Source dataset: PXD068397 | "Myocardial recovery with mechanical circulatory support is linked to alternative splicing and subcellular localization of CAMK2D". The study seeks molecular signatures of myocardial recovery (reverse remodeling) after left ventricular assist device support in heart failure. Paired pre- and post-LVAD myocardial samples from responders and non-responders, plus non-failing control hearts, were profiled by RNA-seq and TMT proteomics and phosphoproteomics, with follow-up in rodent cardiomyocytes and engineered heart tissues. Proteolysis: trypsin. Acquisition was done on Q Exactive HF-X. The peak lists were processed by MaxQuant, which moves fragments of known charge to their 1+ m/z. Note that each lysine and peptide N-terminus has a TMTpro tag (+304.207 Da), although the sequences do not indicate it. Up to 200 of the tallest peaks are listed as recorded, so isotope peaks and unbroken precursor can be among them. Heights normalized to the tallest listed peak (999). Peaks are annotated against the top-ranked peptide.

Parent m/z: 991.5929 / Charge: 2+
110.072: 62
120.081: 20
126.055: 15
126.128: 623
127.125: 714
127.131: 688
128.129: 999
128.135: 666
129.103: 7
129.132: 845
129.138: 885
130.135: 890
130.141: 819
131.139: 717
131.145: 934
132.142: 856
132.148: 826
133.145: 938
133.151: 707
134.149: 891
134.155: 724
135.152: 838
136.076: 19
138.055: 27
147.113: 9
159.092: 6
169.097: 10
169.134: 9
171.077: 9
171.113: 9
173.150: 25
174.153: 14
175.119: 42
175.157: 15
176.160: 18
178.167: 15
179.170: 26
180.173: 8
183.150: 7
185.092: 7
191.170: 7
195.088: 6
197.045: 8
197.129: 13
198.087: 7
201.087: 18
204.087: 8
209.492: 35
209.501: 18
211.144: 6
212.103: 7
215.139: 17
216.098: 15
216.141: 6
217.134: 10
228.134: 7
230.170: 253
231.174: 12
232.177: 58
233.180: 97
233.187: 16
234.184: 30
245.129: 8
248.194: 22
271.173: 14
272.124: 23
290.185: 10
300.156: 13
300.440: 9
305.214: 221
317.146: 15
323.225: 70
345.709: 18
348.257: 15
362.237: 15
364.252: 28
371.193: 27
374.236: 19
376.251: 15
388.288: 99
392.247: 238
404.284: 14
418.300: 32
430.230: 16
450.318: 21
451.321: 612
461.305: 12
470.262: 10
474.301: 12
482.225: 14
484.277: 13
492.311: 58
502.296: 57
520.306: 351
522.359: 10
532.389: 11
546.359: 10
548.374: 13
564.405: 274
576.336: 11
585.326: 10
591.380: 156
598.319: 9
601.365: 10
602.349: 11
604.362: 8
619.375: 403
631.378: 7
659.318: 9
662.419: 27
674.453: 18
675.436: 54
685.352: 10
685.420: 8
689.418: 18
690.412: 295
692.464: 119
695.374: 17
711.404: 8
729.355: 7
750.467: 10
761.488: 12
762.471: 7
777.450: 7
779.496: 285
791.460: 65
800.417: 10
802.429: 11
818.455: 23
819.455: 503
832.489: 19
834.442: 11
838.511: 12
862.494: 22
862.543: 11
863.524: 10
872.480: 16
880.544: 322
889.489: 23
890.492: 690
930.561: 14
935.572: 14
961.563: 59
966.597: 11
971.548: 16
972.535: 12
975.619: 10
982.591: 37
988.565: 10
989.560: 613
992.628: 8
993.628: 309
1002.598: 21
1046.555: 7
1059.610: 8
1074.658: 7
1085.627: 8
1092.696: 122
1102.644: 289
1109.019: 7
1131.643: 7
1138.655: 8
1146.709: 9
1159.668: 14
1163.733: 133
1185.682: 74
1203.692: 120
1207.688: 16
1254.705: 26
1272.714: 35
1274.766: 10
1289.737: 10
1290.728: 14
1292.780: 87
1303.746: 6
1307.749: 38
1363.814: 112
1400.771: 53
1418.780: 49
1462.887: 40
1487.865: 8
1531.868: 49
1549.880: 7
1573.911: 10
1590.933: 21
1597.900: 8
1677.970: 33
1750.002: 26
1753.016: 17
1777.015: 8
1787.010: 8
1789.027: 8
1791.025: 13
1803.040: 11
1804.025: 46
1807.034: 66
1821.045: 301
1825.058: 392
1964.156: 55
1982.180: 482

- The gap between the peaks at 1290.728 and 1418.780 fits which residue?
  The match is glutamine (Q): gap 128.052, residue mass 128.059.

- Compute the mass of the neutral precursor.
  First m/z − 1.00728, then × 2: 1981.171 Da.

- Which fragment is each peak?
  451.32 y1; 564.41 y2; 692.46 y3; 779.50 y4; 880.54 y5; 993.63 y6; 1092.70 y7; 1163.73 y8; 1292.78 y9; 1363.81 y10; 1462.89 y11; 1590.93 y12; 392.25 b1; 520.31 b2; 619.38 b3; 690.41 b4; 819.46 b5; 890.49 b6; 989.56 b7; 1102.64 b8; 1203.69 b9; 1290.73 b10; 1418.78 b11; 1531.87 b12; 674.45 y3-H2O; 675.44 y3-NH3; 761.49 y4-H2O; 762.47 y4-NH3; 863.52 y5-NH3; 975.62 y6-H2O; 1146.71 y8-NH3; 1274.77 y9-H2O; 1573.91 y12-NH3; 502.30 b2-H2O; 601.37 b3-H2O; 602.35 b3-NH3; 802.43 b5-NH3; 872.48 b6-H2O; 971.55 b7-H2O; 972.54 b7-NH3; 1085.63 b8-NH3; 1185.68 b9-H2O; 1272.71 b10-H2O; 1400.77 b11-H2O; 364.25 a1; 492.31 a2; 591.38 a3; 662.42 a4; 791.46 a5; 862.49 a6; 961.56 a7; 982.59 p-H2O 2+; 1982.18 p; 171.11 internal VA; 197.13 internal LT-H2O; 198.09 internal SQ-H2O; 201.09 internal AE; 215.14 internal LT; 216.10 internal SQ; 228.13 internal QV; 272.12 internal AEA; 300.16 internal VAE; 317.15 internal TSQ; 371.19 internal VAEA; 430.23 internal LTSQ; 305.21 whole tag; 126.13 reporter; 127.13 reporter; 127.13 reporter; 128.13 reporter; 128.14 reporter; 129.13 reporter; 129.14 reporter; 130.14 reporter; 130.14 reporter; 131.14 reporter; 131.15 reporter; 132.14 reporter; 132.15 reporter; 133.15 reporter; 133.15 reporter; 134.15 reporter; 134.16 reporter; 135.15 reporter; 216.14 internal LT iso1

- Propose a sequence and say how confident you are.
    SQVAEAVLTSQLK, 0.99

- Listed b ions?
  b1, b2, b3, b4, b5, b6, b7, b8, b9, b10, b11 and b12.

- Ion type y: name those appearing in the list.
  y1, y2, y3, y4, y5, y6, y7, y8, y9, y10, y11 and y12.